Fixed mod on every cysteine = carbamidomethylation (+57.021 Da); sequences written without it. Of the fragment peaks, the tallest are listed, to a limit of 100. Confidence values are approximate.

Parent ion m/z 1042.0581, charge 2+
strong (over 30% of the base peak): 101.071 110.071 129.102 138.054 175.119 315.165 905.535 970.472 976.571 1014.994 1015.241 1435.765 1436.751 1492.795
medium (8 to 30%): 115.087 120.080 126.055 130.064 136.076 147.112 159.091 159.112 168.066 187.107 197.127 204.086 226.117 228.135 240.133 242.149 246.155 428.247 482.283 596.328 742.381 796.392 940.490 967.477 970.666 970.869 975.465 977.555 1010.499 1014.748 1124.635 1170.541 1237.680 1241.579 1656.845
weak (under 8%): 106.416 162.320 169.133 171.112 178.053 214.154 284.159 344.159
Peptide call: SVQLYGPTNFAPVINHVAR 99%
Modifications: none
Formula: C95H147N27O26
Calculated mass: 2082.1011 Da
From protein: Copine-8 (Cpne8, Q9DC53)
Protein positions: 419-437
Neutral mass: 2082.102 Da
Order not shown by the fragments: S1-V2, P7-T8, N9-F10, P12-I14, H16-V17
Assigned peaks: 101.071 [Imm-Q], 110.071 [Imm-H], 120.080 [Imm-F], 136.076 [Imm-Y], 159.112 [a2], 169.133 [int(PV-CO)], 171.112 [int(VA)], 175.119 [y1], 187.107 [b2], 197.127 [int(PV)], 214.154 [int(QL-CO)], 228.135 [int(VQ)], 242.149 [int(QL)], 246.155 [y2], 315.165 [b3], 428.247 [b4], 482.283 [y4], 596.328 [y5], 905.535 [y8], 940.490 [y17-NH3++], 976.571 [y9], 1237.680 [y11], 1435.765 [y13], 1492.795 [y14]

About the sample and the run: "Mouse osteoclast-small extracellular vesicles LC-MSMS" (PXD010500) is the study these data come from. Taxon: Mus musculus. Experimental condition: strain: RAW264.7; material: small extracellular vesicles from maturing osteoclasts; treatment: RANKL 100 ng/mL and M-CSF 10 ng/mL; medium: alpha-MEM with 10% FBS; extract: 100,000 g pellet, tryptic digest. Protease for the digest: trypsin. MS instrument: Q Exactive.